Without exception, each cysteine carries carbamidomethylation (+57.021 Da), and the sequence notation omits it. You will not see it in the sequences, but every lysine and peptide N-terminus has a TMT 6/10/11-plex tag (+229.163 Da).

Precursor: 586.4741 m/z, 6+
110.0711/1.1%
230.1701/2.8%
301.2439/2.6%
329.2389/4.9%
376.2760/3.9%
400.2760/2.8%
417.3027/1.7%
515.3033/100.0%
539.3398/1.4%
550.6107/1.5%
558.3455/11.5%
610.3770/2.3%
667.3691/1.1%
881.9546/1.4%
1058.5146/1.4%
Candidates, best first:
1) VADALTQAVAHMDDLPTAMSALSDLHAYK [0.90]
Modifications: only the fixed ones
Formula: C148[13C]8H251N37[15N]2O48S2
Calculated mass: 3512.8049 Da
Matched intensity: 89%
Cleavages seen: 7 of 28
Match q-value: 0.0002
Observed mass: 3512.801 Da
Residues whose order the peaks leave open: A4-M19, S20-H26
What each peak is:
110.0711 imm. H
230.1701 intact tag
301.2439 a1
329.2389 b1
376.2760 y1
400.2760 b2
515.3033 b3
539.3398 y2
610.3770 y3
667.3691 y10(2+)
881.9546 b15-H2O(2+)

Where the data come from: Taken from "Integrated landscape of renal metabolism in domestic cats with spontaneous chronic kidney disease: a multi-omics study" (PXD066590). The sample was obtained from Felis catus. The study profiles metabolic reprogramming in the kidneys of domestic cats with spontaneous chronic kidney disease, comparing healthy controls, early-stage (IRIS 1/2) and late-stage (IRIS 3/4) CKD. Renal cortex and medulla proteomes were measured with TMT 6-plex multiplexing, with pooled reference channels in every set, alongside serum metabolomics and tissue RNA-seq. Sample conditions: material: kidney medulla. The proteins had been digested by trypsin. Run on Orbitrap Fusion Lumos.